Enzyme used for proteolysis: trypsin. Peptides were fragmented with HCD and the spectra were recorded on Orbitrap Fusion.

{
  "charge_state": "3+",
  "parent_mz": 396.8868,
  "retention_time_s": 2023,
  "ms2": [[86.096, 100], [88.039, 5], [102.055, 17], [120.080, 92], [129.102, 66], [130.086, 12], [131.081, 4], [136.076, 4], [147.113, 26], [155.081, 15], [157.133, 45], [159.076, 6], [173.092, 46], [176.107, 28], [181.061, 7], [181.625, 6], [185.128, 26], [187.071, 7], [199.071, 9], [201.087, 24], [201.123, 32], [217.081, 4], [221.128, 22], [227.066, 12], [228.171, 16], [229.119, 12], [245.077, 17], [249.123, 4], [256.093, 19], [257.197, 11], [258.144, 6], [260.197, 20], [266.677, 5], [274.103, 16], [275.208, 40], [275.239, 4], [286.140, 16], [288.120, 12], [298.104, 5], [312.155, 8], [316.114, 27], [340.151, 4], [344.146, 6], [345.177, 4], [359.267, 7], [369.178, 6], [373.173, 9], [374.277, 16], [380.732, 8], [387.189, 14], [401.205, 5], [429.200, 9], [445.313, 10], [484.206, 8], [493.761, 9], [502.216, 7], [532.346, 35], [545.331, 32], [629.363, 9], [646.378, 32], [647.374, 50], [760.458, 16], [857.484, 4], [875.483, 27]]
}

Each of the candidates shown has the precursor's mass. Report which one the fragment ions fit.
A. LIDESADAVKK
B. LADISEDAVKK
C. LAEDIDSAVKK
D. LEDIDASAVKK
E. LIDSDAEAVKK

C fits best. A count of matched b and y ions gives 4 for A, 5 for B, 12 for C, 6 for D and 4 for E.

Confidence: 0.99
Explained peaks:
* 147.113 = y1
* 275.208 = y2
* 374.277 = y3
* 445.313 = y4
* 532.346 = y5
* 266.677 = y5++
* 647.374 = y6
* 760.458 = y7
* 380.732 = y7++
* 875.483 = y8
* 185.128 = b2
* 429.200 = b4
* 129.102 = y1-H2O
* 130.086 = y1-NH3
* 257.197 = y2-H2O
* 629.363 = y6-H2O
* 493.761 = y9-H2O++
* 157.133 = a2
* 401.205 = a4
* 256.093 = DSA-H2O internal
* 258.144 = SAV internal
* 274.103 = DSA internal
* 298.104 = AED-H2O internal
* 316.114 = AED internal
* 344.146 = DID internal
* 373.173 = DSAV internal
* 387.189 = IDSA internal
* 86.096 = imm(L/I)
* 88.039 = imm(D)
* 102.055 = imm(E)